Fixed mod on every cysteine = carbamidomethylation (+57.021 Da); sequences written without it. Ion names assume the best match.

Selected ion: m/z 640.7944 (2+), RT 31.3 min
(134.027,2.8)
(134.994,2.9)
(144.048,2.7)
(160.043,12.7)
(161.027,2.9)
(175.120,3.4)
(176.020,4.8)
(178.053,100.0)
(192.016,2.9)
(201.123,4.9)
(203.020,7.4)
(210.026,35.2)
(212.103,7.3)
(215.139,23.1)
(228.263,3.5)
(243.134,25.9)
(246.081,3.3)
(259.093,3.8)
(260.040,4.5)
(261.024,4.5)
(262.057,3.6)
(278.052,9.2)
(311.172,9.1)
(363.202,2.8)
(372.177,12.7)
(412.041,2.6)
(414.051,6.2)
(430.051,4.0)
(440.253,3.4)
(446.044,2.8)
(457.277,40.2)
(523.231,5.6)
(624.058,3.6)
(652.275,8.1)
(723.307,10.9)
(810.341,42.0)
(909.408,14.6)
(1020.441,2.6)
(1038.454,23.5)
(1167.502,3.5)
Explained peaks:
y1 +R: 175.120
y3 +ST: 363.202
y4 +C: 523.231
y5 +E: 652.275
y6 +A: 723.307
y7 +S: 810.341
y8 +V: 909.408
y9 +E: 1038.454
y10 +E: 1167.502
b2 +LE: 243.134
b3 +E: 372.177
y9-H2O: 1020.441
a2: 215.139
Peptide: LEEVSAECSTR, 99%
Modifications: only the fixed ones; Elemental formula: C50H85N15O22S; Mass error: +2.2 ppm; Cleavages seen: 9 of 10

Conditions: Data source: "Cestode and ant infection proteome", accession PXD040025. Source organism: Temnothorax nylanderi. Proteins were cut into peptides with trypsin. Fragmentation was carried out by HCD, with Q Exactive HF as the instrument.